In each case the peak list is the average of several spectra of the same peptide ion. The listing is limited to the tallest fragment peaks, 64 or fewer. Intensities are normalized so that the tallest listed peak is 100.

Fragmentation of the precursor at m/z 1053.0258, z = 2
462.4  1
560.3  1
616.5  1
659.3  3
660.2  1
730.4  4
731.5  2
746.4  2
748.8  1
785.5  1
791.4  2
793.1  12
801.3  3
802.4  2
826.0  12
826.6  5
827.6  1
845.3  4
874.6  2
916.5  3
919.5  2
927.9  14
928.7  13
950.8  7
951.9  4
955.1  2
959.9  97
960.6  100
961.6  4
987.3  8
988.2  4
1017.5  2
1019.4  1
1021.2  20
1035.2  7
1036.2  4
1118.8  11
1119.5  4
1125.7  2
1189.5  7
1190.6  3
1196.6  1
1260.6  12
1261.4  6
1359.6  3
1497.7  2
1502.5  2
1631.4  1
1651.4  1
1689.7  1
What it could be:
1) ADPGNPGHVAAPM[+15.9949]SGTIVEIR [very strong]
Explained intensity: 41%
Ion assignments:
y6 730.4
y6 isotope 731.5
b8 746.4
y16++ 826.0
b9 845.3
b10 916.5
y19++ 959.9
b11 987.3
b11 isotope 988.2
y11 1189.5
y11 isotope 1190.6
y12 1260.6
y12 isotope 1261.4
y13 1359.6

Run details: Derived from Schizosaccharomyces pombe. Note that fragmentation was by CID. Fragment m/z values are accurate only to about 0.5.